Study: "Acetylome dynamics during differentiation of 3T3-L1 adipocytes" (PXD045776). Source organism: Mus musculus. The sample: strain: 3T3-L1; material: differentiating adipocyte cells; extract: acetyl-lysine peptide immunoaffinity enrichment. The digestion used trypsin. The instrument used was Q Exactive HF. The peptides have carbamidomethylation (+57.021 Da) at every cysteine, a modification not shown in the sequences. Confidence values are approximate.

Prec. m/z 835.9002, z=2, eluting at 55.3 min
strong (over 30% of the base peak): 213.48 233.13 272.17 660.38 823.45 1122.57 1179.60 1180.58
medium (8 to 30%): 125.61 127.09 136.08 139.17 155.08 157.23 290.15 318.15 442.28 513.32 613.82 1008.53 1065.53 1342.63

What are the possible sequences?
1) SSGPYGGGGQYFAK(ac)PR, confident

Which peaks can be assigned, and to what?
127.09 → internal-GP-CO
136.08 → imm. Y
155.08 → internal-GP
272.17 → y2
318.15 → internal-GPY
442.28 → y3
513.32 → y4
660.38 → y5
823.45 → y6
1008.53 → y8
1065.53 → y9
1122.57 → y10
1179.60 → y11
1342.63 → y12